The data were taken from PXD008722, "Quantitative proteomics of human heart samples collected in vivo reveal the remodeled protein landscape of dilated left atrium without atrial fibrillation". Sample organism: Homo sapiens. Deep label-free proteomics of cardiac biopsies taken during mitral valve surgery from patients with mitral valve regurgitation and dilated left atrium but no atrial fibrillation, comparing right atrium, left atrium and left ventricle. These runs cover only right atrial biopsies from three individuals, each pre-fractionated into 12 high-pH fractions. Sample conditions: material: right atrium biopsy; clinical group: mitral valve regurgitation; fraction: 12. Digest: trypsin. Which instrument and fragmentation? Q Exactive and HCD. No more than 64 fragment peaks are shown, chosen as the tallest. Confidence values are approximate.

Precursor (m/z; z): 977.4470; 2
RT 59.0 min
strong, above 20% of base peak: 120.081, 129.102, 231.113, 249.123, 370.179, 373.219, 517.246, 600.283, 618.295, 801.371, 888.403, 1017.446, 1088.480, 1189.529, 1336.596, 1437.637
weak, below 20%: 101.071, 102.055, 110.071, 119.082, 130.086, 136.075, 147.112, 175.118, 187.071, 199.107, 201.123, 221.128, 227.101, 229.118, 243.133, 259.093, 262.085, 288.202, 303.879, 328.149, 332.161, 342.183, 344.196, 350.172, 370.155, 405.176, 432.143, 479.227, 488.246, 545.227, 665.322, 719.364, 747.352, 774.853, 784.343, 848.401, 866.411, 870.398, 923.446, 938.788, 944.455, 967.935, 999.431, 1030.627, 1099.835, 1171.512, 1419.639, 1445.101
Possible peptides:
- C[Pyro-carbamidomethyl]LLFTFTAESPSEDPTR (70%)
Observed mass: 1952.879 Da
Peak assignments: Imm-E at 102.055, Imm-F at 120.081, y1 at 175.118, PT internal at 199.107, FT-28 internal at 221.128, FT-18 internal at 231.113, FT internal at 249.123, TFT-18 internal at 332.161, a3 at 342.183, TFT internal at 350.172, b3 at 370.179, y3 at 373.219, y4 at 488.246, b4 at 517.246, b5-18 at 600.283, b5 at 618.295, b6-18 at 747.352, y7-17 at 784.343, y7 at 801.371, b7-18 at 848.401, b7 at 866.411, y8-18 at 870.398, y8 at 888.403, y9-18 at 999.431, y9 at 1017.446, y10 at 1088.480, y11-18 at 1171.512, y11 at 1189.529, y12 at 1336.596, y13-18 at 1419.639, y13 at 1437.637